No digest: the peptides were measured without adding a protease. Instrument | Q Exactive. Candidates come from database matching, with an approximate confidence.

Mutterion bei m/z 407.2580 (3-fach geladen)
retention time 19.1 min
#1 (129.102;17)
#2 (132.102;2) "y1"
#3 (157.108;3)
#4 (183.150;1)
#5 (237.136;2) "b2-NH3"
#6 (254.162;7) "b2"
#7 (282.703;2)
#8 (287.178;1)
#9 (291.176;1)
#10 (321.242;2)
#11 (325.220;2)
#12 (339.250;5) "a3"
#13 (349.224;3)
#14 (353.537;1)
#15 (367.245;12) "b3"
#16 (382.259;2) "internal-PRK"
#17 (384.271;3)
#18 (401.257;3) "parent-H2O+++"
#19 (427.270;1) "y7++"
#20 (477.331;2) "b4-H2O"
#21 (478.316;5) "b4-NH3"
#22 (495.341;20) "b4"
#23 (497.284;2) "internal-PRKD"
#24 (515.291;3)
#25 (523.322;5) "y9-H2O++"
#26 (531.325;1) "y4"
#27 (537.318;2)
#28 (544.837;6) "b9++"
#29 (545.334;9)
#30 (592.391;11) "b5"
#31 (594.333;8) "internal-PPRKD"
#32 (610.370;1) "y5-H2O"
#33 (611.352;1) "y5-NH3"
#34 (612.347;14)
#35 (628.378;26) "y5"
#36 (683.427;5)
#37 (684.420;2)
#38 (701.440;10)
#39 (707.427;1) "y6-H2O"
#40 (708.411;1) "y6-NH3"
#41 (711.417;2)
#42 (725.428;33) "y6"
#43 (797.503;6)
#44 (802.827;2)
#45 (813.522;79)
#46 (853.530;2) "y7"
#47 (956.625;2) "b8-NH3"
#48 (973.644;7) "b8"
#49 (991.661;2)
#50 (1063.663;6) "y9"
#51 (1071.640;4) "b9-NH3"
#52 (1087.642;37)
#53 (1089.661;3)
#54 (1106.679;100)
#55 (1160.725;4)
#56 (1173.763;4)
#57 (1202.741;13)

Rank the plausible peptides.
RPIKPPRKDL
Confidence in the match: almost certain, 99%
Other contenders: n/a

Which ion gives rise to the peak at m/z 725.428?
You are looking at y6 at m/z 725.428, which corresponds to the last 6 residues (PPRKDL), charge 1+.

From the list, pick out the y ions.
y1, y4, y5, y6, y7 and y9.